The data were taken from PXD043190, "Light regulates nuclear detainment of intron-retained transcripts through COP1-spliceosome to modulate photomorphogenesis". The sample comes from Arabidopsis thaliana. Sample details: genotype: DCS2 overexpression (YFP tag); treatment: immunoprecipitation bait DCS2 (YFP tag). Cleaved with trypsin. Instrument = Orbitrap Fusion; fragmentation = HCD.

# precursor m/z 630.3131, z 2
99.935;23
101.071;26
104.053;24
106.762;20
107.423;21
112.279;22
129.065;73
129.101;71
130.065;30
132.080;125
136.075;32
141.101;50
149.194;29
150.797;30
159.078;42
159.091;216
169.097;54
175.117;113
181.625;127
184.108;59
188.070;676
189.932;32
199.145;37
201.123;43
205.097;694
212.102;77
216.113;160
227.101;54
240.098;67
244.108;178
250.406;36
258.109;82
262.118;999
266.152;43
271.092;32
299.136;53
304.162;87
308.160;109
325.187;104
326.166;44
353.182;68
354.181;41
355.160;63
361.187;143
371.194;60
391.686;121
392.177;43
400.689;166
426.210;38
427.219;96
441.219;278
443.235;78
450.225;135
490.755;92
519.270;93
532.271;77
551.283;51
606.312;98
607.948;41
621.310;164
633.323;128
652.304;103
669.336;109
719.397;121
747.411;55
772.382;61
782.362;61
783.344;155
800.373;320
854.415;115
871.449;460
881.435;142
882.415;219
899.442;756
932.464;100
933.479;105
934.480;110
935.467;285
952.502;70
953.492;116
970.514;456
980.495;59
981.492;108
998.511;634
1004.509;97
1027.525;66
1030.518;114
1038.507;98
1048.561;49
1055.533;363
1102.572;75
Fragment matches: a1 = 101.071, Imm-M = 104.053, int(TG) = 159.078, Imm-W = 159.091, int(VV) = 199.145, y1 = 205.097, b2-18 = 212.102, int(PE) = 227.101, y2-18 = 244.108, y2 = 262.118, b6-18(2+) = 326.166, y3 = 361.187, b7-18(2+) = 391.686, b7-17(2+) = 392.177, b7(2+) = 400.689, b4-17 = 426.210, b8-18(2+) = 441.219, b4 = 443.235, b8(2+) = 450.225, b9-18(2+) = 490.755, b10-18(2+) = 519.270, precursor-18(2+) = 621.310, b6-17 = 652.304, b6 = 669.336, a7 = 772.382, b7-18 = 782.362, b7-17 = 783.344, b7 = 800.373, a8 = 871.449, b8-18 = 881.435, b8-17 = 882.415, b8 = 899.442, a9 = 970.514, b9-18 = 980.495, b9-17 = 981.492, b9 = 998.511, y9 = 1030.518, b10-17 = 1038.507, b10 = 1055.533
Peptide call: QTGRPEMVVGW
Reliability: high, 99%
Modified residues: none
Calculated mass: 1258.6128 Da
Matched intensity: 64%
Bonds covered: 7 of 10
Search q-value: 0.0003
Observed mass: 1258.612 Da
Specificity: one end was not made by the enzyme
Order taken from the database: Q1-T2, G3-R4, P5-E6